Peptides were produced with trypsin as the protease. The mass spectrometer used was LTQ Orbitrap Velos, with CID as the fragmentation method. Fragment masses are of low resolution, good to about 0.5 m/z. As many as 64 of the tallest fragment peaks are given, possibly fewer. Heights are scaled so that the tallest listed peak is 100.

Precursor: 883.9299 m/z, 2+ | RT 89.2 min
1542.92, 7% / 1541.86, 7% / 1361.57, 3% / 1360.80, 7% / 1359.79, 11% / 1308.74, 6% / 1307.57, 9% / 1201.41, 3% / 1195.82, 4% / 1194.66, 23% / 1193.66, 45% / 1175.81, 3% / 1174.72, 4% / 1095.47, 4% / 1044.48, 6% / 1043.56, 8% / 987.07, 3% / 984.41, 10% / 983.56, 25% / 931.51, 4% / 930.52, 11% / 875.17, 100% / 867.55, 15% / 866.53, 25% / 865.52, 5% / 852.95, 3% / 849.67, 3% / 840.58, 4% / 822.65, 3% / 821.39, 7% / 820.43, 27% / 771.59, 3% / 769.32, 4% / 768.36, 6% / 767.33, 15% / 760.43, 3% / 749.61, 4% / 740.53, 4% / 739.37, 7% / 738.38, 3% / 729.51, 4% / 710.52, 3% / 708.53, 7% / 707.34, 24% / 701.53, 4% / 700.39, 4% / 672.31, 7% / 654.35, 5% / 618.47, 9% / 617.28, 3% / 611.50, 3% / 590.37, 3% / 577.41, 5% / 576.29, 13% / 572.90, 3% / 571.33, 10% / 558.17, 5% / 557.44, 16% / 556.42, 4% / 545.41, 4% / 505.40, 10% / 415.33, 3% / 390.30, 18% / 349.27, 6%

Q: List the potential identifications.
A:
1. QPSFNPIYIMADSGAR [99%]

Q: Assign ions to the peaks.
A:
390.30: y4
505.40: y5
556.42: b5-H2O
576.29: y6
577.41: y6 M+1
654.35: b6-NH3
707.34: y7
708.53: y7 M+1
767.33: b7-NH3
768.36: b7-NH3 M+1
771.59: y14++
820.43: y8
821.39: y8 M+1
875.17: precursor-H2O++
930.52: b8-NH3
931.51: b8-NH3 M+1
983.56: y9
984.41: y9 M+1
1043.56: b9-NH3
1044.48: b9-NH3 M+1
1174.72: b10-NH3
1175.81: b10-NH3 M+1
1193.66: y11
1194.66: y11 M+1
1307.57: y12
1308.74: y12 M+1
1359.79: b12-H2O
1541.86: y14
1542.92: y14 M+1